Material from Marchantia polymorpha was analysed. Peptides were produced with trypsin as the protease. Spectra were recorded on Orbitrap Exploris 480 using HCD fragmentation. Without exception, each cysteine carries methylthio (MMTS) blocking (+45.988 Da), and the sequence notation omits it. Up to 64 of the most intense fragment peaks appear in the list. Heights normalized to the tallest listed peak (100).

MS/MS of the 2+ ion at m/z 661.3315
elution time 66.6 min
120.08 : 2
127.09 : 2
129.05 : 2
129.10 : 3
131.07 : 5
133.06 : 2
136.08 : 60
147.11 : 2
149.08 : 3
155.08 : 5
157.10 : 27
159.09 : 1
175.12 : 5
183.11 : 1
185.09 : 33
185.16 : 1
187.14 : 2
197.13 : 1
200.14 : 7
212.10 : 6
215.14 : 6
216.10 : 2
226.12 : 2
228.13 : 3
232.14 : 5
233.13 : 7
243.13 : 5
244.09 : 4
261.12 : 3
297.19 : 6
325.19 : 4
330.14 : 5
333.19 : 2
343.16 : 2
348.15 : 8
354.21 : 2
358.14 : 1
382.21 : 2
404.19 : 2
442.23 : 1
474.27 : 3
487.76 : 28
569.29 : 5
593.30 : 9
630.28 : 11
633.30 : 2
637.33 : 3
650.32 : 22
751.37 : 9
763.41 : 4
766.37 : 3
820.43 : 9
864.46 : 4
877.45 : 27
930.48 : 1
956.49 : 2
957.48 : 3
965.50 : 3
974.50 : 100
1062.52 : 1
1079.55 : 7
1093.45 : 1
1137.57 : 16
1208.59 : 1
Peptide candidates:
  SPYPGGLGPYTGR: 99%
Theoretical neutral mass: 1320.6463 Da
Mass error: +1.7 ppm
Matched intensity: 78%
Cleavages seen: 10 of 12
Observed mass: 1320.648 Da
Peak annotations: 127.09 (internal-PG-CO) | 136.08 (immonium Y) | 155.08 (internal-PG) | 157.10 (a2) | 175.12 (y1) | 185.09 (b2) | 212.10 (internal-PGG) | 228.13 (internal-GGL) | 232.14 (y2) | 233.13 (internal-PY-CO) | 261.12 (internal-PY) | 325.19 (internal-PGGL) | 330.14 (b3-H2O) | 333.19 (y3) | 348.15 (b3) | 382.21 (y7++) | 487.76 (y10++) | 569.29 (y11++) | 593.30 (y5) | 633.30 (y6-NH3) | 650.32 (y6) | 763.41 (y7) | 820.43 (y8) | 877.45 (y9) | 956.49 (y10-H2O) | 957.48 (y10-NH3) | 974.50 (y10) | 1137.57 (y11)